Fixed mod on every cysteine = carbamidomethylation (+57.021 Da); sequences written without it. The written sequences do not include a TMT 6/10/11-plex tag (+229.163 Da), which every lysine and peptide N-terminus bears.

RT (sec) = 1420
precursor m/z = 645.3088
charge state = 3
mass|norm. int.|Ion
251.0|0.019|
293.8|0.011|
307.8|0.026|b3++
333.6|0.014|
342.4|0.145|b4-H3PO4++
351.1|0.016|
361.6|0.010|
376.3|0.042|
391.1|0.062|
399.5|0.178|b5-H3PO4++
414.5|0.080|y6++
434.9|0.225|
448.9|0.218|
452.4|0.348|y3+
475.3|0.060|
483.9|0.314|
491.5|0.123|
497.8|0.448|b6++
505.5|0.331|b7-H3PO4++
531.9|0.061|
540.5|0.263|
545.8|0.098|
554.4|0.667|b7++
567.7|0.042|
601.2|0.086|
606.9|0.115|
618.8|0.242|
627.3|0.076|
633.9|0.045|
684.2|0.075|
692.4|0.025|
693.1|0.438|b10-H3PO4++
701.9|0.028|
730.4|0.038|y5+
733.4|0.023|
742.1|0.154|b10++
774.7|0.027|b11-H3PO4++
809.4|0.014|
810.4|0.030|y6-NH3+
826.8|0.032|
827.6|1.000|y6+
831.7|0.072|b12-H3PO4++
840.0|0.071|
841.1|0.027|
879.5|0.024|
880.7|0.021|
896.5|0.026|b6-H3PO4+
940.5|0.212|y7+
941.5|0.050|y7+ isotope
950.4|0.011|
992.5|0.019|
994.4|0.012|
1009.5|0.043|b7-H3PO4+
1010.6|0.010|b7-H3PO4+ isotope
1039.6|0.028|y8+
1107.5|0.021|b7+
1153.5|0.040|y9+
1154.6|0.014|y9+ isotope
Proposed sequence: NRNS[Phospho]NVIPYDYNR
Reliability: 99%
Calculated mass: 1932.9046 Da
Bond coverage: 7 of 12
Protein match: Receptor-type tyrosine-protein phosphatase C (PTPRC, P08575)
Location: 972-984
Organism: Homo sapiens

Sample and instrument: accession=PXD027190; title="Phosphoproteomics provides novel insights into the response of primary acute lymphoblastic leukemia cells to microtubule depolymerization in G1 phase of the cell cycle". The material is from Homo sapiens. Sample conditions: strain: ALL-5 primary acute lymphoblastic leukemia cells; material: cells (G1 phase, elutriated); health: acute lymphoblastic leukemia; medium: Iscove's Modified Dulbecco's Medium with supplements; extract: phosphopeptide enriched (TiO2 and Fe-NTA). Cleaved with trypsin. The spectra were recorded on Orbitrap Fusion Lumos. Fragment m/z values are accurate only to about 0.5.